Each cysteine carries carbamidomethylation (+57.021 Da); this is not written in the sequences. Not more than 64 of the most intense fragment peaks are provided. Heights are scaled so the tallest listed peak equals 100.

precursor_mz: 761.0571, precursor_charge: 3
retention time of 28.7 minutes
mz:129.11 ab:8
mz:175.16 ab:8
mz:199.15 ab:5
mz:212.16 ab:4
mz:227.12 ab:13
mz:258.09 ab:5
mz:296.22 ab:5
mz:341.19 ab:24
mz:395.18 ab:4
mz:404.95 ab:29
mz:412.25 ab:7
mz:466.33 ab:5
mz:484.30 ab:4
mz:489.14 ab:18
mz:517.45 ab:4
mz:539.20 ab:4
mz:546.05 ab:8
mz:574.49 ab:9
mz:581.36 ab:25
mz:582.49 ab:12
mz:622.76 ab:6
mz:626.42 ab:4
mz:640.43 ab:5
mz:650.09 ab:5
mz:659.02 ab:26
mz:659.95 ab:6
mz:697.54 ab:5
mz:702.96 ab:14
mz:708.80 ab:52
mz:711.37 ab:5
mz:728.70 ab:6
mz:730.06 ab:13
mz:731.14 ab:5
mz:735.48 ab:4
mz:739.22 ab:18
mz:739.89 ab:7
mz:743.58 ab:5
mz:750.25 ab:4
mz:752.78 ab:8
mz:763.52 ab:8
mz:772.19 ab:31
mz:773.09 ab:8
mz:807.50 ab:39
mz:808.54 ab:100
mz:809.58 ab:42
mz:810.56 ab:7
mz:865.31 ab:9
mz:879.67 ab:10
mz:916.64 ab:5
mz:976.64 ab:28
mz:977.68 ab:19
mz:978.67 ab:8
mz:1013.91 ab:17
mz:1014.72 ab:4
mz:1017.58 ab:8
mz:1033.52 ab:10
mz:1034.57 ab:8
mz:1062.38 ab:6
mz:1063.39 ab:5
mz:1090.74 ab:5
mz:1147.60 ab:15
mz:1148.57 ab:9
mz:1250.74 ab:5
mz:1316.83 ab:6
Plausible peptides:
* ASPPTVADPEPENPAPATHVKR	99%
Modified residues: none | Molecular formula: C99H157N29O33 | Calculated mass: 2280.1499 Da | Explained intensity: 53% | Backbone bonds with an ion: 11 of 21 | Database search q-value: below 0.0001 | Protein's organism: Toxoplasma gondii | Measured neutral mass: 2280.149 Da | Order taken from the database: A1-S2, P4-V6, A7-D8, P9-E10, P11-E12, P16-A17, T18-K21
Fragment ions:
mz:129.11 ab:8 unknown
mz:175.16 ab:8 y1+
mz:199.15 ab:5 unknown
mz:212.16 ab:4 unknown
mz:227.12 ab:13 unknown
mz:258.09 ab:5 unknown
mz:296.22 ab:5 unknown
mz:341.19 ab:24 unknown
mz:395.18 ab:4 unknown
mz:404.95 ab:29 y7++
mz:412.25 ab:7 unknown
mz:466.33 ab:5 unknown
mz:484.30 ab:4 unknown
mz:489.14 ab:18 y9++
mz:517.45 ab:4 unknown
mz:539.20 ab:4 unknown
mz:546.05 ab:8 y10++
mz:574.49 ab:9 unknown
mz:581.36 ab:25 unknown
mz:582.49 ab:12 unknown
mz:622.76 ab:6 unknown
mz:626.42 ab:4 unknown
mz:640.43 ab:5 y5+
mz:650.09 ab:5 unknown
mz:659.02 ab:26 y12++
mz:659.95 ab:6 unknown
mz:697.54 ab:5 unknown
mz:702.96 ab:14 unknown
mz:708.80 ab:52 y20+++
mz:711.37 ab:5 unknown
mz:728.70 ab:6 unknown
mz:730.06 ab:13 unknown
mz:731.14 ab:5 unknown
mz:735.48 ab:4 unknown
mz:739.22 ab:18 b8+
mz:739.89 ab:7 unknown
mz:743.58 ab:5 unknown
mz:750.25 ab:4 unknown
mz:752.78 ab:8 unknown
mz:763.52 ab:8 unknown
mz:772.19 ab:31 y14++
mz:773.09 ab:8 unknown
mz:807.50 ab:39 unknown
mz:808.54 ab:100 y7+
mz:809.58 ab:42 y7+ isotope
mz:810.56 ab:7 unknown
mz:865.31 ab:9 y16++
mz:879.67 ab:10 y8+
mz:916.64 ab:5 unknown
mz:976.64 ab:28 y9+
mz:977.68 ab:19 y9+ isotope
mz:978.67 ab:8 unknown
mz:1013.91 ab:17 y19++
mz:1014.72 ab:4 unknown
mz:1017.58 ab:8 unknown
mz:1033.52 ab:10 unknown
mz:1034.57 ab:8 unknown
mz:1062.38 ab:6 unknown
mz:1063.39 ab:5 unknown
mz:1090.74 ab:5 y10+
mz:1147.60 ab:15 unknown
mz:1148.57 ab:9 unknown
mz:1250.74 ab:5 unknown
mz:1316.83 ab:6 y12+

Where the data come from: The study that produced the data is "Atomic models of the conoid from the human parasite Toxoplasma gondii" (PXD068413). The biological material was derived from Toxoplasma gondii. Protein cleavage by trypsin. For these measurements the instrument was Orbitrap Eclipse. MS2 resolution: low (0.5 m/z tolerance).